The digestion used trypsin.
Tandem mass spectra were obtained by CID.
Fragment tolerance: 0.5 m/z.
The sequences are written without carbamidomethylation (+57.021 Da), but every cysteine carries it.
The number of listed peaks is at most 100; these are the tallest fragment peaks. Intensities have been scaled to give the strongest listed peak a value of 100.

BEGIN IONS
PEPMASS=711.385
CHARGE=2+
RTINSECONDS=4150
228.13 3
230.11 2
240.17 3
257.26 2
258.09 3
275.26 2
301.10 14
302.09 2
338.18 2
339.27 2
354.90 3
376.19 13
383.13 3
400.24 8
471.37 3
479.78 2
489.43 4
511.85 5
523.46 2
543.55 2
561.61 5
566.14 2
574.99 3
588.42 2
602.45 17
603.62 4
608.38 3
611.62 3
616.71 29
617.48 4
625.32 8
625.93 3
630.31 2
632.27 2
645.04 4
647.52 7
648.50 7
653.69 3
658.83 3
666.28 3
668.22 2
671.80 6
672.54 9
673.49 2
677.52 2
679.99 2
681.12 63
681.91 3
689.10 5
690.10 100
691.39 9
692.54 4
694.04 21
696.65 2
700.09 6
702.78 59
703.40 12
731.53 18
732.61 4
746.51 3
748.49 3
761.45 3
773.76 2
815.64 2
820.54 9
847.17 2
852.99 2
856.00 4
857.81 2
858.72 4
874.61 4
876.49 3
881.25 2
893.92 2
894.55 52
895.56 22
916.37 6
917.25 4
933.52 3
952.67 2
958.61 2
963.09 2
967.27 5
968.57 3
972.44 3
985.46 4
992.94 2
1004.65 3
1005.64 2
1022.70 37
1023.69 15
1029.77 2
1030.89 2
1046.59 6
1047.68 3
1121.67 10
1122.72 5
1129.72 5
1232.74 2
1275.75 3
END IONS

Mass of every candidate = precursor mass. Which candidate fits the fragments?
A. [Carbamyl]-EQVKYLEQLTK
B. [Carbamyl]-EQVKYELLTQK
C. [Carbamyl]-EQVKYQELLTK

Candidate B, [Carbamyl]-EQVKYELLTQK. Per candidate, the matched b and y ions number 13 for A, 19 for B and 13 for C.

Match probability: 85%
Ion assignments: {"y2": 275.26, "b2": 301.10, "y3": 376.19, "b3-NH3": 383.13, "b3": 400.24, "y4-H2O": 471.37, "y4": 489.43, "y5": 602.45, "y5 iso1": 603.62, "b5": 691.39, "b5 iso1": 692.54, "precursor-H2O(2+)": 702.78, "y6": 731.53, "y6 iso1": 732.61, "b6": 820.54, "y7-H2O": 876.49, "y7": 894.55, "y7 iso1": 895.56, "b7": 933.52, "y8-H2O": 1004.65, "y8": 1022.70, "y8 iso1": 1023.69, "b8": 1046.59, "b8 iso1": 1047.68, "y9": 1121.67, "y9 iso1": 1122.72, "b9-H2O": 1129.72, "b10": 1275.75}